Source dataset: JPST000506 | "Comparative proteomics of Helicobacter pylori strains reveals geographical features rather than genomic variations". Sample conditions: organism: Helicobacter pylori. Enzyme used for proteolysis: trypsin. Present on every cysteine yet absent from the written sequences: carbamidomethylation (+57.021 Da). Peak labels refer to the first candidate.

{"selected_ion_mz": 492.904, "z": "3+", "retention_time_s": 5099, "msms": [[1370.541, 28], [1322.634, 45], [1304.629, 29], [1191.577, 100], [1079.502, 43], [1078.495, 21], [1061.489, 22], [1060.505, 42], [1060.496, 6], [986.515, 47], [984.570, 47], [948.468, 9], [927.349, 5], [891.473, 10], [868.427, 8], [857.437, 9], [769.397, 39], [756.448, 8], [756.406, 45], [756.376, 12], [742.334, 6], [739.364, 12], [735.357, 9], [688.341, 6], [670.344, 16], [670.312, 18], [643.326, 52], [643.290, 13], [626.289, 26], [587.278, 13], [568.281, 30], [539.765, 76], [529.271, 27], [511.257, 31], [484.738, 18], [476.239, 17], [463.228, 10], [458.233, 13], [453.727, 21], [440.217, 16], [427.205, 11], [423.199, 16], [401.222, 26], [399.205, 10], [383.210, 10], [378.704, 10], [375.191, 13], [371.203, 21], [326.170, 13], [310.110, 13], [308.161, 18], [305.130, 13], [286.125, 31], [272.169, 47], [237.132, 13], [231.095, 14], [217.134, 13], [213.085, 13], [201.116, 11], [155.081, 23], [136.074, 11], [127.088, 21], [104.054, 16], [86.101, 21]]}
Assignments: none made
Best candidate: none found
Precursor neutral mass: 1475.690 Da